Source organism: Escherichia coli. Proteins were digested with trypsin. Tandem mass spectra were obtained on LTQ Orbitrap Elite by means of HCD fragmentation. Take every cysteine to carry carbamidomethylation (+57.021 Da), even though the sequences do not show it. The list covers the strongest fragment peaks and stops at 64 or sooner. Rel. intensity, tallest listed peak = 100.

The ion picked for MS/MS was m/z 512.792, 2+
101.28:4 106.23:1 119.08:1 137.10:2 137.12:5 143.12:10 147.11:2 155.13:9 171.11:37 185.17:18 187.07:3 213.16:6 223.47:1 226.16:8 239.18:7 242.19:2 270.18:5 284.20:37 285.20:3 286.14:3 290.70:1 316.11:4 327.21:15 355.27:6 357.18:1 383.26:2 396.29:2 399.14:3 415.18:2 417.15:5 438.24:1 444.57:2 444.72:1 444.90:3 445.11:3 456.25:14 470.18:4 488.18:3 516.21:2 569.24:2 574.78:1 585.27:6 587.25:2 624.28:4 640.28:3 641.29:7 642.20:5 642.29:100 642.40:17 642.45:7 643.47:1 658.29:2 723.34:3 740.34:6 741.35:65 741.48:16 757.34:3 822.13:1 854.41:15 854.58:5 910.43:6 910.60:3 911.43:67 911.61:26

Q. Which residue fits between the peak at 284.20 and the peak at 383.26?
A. They sit 99.06 apart, and that matches valine (V) (residue mass 99.07).

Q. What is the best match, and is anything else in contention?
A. IGLVGEETAK(+8.01) (prob. 0.99)

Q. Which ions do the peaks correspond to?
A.
y1 155.13
y2 226.16
y3 327.21
y4 456.25
b2 171.11
b3 284.20
b4 383.26
y1-H2O 137.12
y4-H2O 438.24
a2 143.12
a4 355.27
internal GLV 270.18
internal VGE 286.14
internal GEE 316.11
internal VGEE 415.18
b3+i 285.20